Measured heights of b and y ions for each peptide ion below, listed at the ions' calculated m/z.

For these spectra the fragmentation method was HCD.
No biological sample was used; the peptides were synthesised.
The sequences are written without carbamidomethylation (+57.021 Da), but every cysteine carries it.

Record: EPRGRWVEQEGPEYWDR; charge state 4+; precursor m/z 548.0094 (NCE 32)
662.823=1.00 <b11++>
639.289=0.56 <y4+>
476.225=0.52 <y3+>
569.791=0.45 <b9++>
775.871=0.32 <b13++>
634.313=0.26 <b10++>
175.119=0.21 <y1+>
505.762=0.20 <b8++>
768.331=0.18 <y5+>
433.196=0.17 <y6++>
711.350=0.16 <b12++>
290.146=0.14 <y2+>
227.103=0.11 <b2+>
865.384=0.10 <y6+>
320.148=0.07 <y4++>
441.241=0.06 <b7++>
857.403=0.03 <b14++>
238.616=0.02 <y3++>
423.211=0.02 <b10+++>
461.706=0.02 <y7++>
922.405=0.02 <y7+>

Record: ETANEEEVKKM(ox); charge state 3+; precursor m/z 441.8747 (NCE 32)
422.243=1.00 <y3+>
294.148=0.93 <y2+>
511.745=0.88 <y8++>
521.312=0.86 <y4+>
650.354=0.82 <y5+>
166.053=0.72 <y1+>
779.397=0.72 <y6+>
547.263=0.58 <y9++>
454.723=0.42 <y7++>
231.098=0.26 <b2+>
908.439=0.21 <y7+>
390.202=0.16 <y6++>
261.159=0.14 <y4++>
325.681=0.09 <y5++>
416.178=0.04 <b4+>
597.787=0.04 <y10++>
1022.482=0.04 <y8+>
545.220=0.03 <b5+>

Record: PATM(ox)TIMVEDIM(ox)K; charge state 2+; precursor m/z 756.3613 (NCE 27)
881.411=1.00 <y7+>
294.148=0.73 <y2+>
631.312=0.58 <b6+>
1095.542=0.58 <y9+>
651.302=0.52 <y5+>
750.370=0.52 <y6+>
1105.490=0.45 <b10+>
407.232=0.43 <y3+>
994.495=0.43 <y8+>
270.145=0.40 <b3+>
147.113=0.38 <y1+>
762.352=0.38 <b7+>
169.097=0.32 <b2+>
672.316=0.20 <y11++>
417.180=0.18 <b4+>
518.228=0.18 <b5+>
522.259=0.12 <y4+>
990.463=0.12 <b9+>

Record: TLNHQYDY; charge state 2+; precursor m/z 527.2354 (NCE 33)
182.081=1.00 <y1+>
594.299=0.47 <b5+>
872.390=0.46 <b7+>
297.108=0.37 <y2+>
466.241=0.25 <b4+>
215.139=0.17 <b2+>
839.332=0.16 <y6+>
757.363=0.15 <b6+>
725.289=0.05 <y5+>
297.653=0.04 <b5++>
952.416=0.03 <y7+>
329.182=0.02 <b3+>
379.185=0.02 <b6++>
588.230=0.02 <y4+>

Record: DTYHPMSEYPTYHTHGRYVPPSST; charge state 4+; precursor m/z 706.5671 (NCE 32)
120.066=1.00 <y1+>
517.204=0.76 <b4+>
488.235=0.60 <y5+>
207.098=0.50 <y2+>
961.372=0.39 <b8+>
779.344=0.31 <b19+++>
850.413=0.18 <y15++>
217.082=0.17 <b2+>
746.322=0.16 <b18+++>
745.297=0.13 <b6+>
1124.435=0.13 <b9+>
737.337=0.11 <y19+++>
391.182=0.09 <y4+>
1168.513=0.09 <b19++>
811.695=0.07 <b20+++>
832.329=0.07 <b7+>
873.057=0.07 <b22+++>
691.967=0.06 <b17+++>
614.257=0.05 <b5+>
380.145=0.04 <b3+>
481.190=0.04 <b8++>
862.357=0.04 <b14++>
751.363=0.03 <y13++>
801.887=0.03 <y14++>
931.945=0.03 <y16++>
1100.548=0.03 <y10+>
1118.979=0.03 <b18++>
1201.596=0.03 <y11+>
416.668=0.02 <b7++>
562.721=0.02 <b9++>
601.302=0.02 <y11++>
1154.029=0.02 <y20++>
104.052=0.01 <immonium M>
567.278=0.01 <y15+++>
587.304=0.01 <y6+>
669.831=0.01 <y12++>
769.688=0.01 <y20+++>
844.046=0.01 <b21+++>

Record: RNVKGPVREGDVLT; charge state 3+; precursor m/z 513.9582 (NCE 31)
654.363=1.00 <b12++>
604.828=0.84 <b11++>
710.905=0.53 <b13++>
120.066=0.27 <y1+>
233.150=0.07 <y2+>
498.315=0.02 <b4+>
370.220=0.01 <b3+>

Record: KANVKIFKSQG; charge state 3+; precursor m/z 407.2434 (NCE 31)
566.293=1.00 <y5+>
546.314=0.53 <y10++>
679.377=0.53 <y6+>
413.251=0.41 <b4+>
419.225=0.37 <y4+>
541.346=0.34 <b5+>
291.130=0.22 <y3+>
340.192=0.19 <y6++>
401.253=0.16 <b7++>
510.795=0.12 <y9++>
807.472=0.12 <y7+>
200.139=0.09 <b2+>
314.182=0.09 <b3+>
327.719=0.09 <b6++>
204.098=0.06 <y2+>
453.774=0.06 <y8++>
801.498=0.06 <b7+>

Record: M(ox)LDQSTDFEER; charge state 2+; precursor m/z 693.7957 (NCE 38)
580.273=1.00 <y4+>
304.162=0.66 <y2+>
883.379=0.66 <y7+>
1126.465=0.60 <y9+>
175.119=0.53 <y1+>
261.127=0.53 <b2+>
1011.438=0.45 <y8+>
796.347=0.36 <y6+>
376.154=0.30 <b3+>
695.299=0.27 <y5+>
433.204=0.17 <y3+>
1239.549=0.08 <y10+>
504.212=0.03 <b4+>
591.244=0.01 <b5+>

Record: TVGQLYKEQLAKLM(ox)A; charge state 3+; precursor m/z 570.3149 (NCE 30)
754.911=1.00 <y13++>
201.123=0.43 <b2+>
662.371=0.26 <y11++>
605.829=0.17 <y10++>
549.307=0.15 <y5+>
350.174=0.12 <y3+>
237.090=0.11 <y2+>
478.269=0.11 <y4+>
524.297=0.09 <y9++>
919.488=0.08 <b8+>
1047.587=0.05 <y9+>
258.145=0.04 <b3+>
726.400=0.04 <y12++>
790.446=0.04 <b7+>
386.203=0.03 <b4+>
804.445=0.03 <y14++>
499.287=0.02 <b5+>
1160.631=0.02 <b10+>
1210.650=0.02 <y10+>

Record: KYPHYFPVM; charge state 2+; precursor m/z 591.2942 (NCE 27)
467.235=1.00 <b7++>
836.409=0.67 <b6+>
516.769=0.62 <b8++>
346.180=0.56 <y3+>
418.708=0.35 <b6++>
150.058=0.31 <y1+>
890.423=0.31 <y7+>
1032.530=0.30 <b8+>
493.248=0.18 <y4+>
689.341=0.16 <b5+>
526.277=0.13 <b4+>
249.127=0.10 <y2+>
292.166=0.10 <b2+>
345.174=0.05 <b5++>
793.370=0.05 <y6+>
1053.486=0.05 <y8+>
656.311=0.03 <y5+>
933.462=0.03 <b7+>
389.218=0.02 <b3+>

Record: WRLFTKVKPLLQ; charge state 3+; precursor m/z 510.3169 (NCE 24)
691.937=1.00 <b11++>
147.076=0.43 <y1+>
635.395=0.17 <b10++>
697.461=0.11 <y6+>
704.388=0.09 <b5+>
260.160=0.06 <y2+>
466.279=0.06 <b7++>
530.327=0.06 <b8++>
598.392=0.06 <y5+>
470.297=0.05 <y4+>
416.745=0.04 <b6++>
603.340=0.04 <b4+>
413.281=0.03 <y7++>
832.483=0.03 <b6+>
463.805=0.01 <y8++>
825.556=0.01 <y7+>

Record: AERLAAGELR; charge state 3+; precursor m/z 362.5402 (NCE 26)
474.267=1.00 <y4+>
288.203=0.59 <y2+>
545.304=0.57 <y5+>
541.309=0.56 <b5+>
507.788=0.51 <y9++>
443.267=0.32 <y8++>
470.272=0.24 <b4+>
357.188=0.19 <b3+>
417.246=0.18 <y3+>
175.119=0.13 <y1+>
612.346=0.09 <b6+>
616.341=0.08 <y6+>
273.156=0.07 <y5++>
271.158=0.05 <b5++>
456.251=0.05 <b9++>
669.368=0.05 <b7+>
179.098=0.04 <b3++>
237.637=0.04 <y4++>
201.087=0.03 <b2+>
235.640=0.03 <b4++>
306.677=0.02 <b6++>
729.425=0.01 <y7+>

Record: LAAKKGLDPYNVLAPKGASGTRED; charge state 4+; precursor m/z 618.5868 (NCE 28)
601.312=1.00 <y12++>
707.868=0.83 <y14++>
399.248=0.74 <b8++>
558.953=0.71 <y16+++>
837.926=0.71 <y16++>
509.252=0.57 <y10++>
650.846=0.46 <y13++>
763.073=0.43 <y22+++>
544.770=0.34 <y11++>
185.128=0.31 <b2+>
529.306=0.29 <b10++>
635.861=0.29 <b12++>
786.752=0.29 <y23+++>
797.488=0.29 <b8+>
792.348=0.26 <y8+>
586.327=0.23 <b11++>
134.045=0.20 <y1+>
1017.496=0.17 <y10+>
664.290=0.14 <y6+>
727.922=0.14 <b14++>
789.400=0.14 <y15++>
692.403=0.09 <b13++>
739.394=0.09 <y21+++>
447.774=0.06 <b9++>
460.725=0.06 <y9++>
577.258=0.06 <y5+>
597.295=0.06 <y17+++>
682.461=0.06 <b7+>
696.695=0.06 <y20+++>
735.327=0.06 <y7+>
920.443=0.06 <y9+>
980.492=0.06 <y19++>
1088.533=0.06 <y11+>
256.166=0.03 <b3+>
895.439=0.03 <y17++>
1057.604=0.03 <b10+>

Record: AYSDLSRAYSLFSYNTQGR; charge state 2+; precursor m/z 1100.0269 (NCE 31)
881.947=1.00 <y15++>
1085.537=0.30 <y9+>
175.119=0.21 <y1+>
825.385=0.18 <y7+>
793.384=0.15 <b7+>
1406.670=0.15 <y12+>
972.453=0.14 <y8+>
1172.569=0.13 <y10+>
1335.633=0.13 <y11+>
235.108=0.12 <b2+>
437.167=0.10 <b4+>
461.247=0.10 <y4+>
575.290=0.08 <y5+>
1027.484=0.08 <b9+>
232.140=0.07 <y2+>
1227.600=0.07 <b11+>
1374.669=0.07 <b12+>
360.199=0.06 <y3+>
864.421=0.06 <b8+>
738.353=0.05 <y6+>
781.889=0.05 <y13++>
1114.516=0.05 <b10+>
550.251=0.04 <b5+>
939.461=0.04 <y16++>
322.140=0.03 <b3+>
982.977=0.03 <y17++>
1461.701=0.03 <b13+>
1738.807=0.03 <b15+>
920.431=0.02 <b16++>
1064.508=0.02 <y18++>
731.354=0.01 <b13++>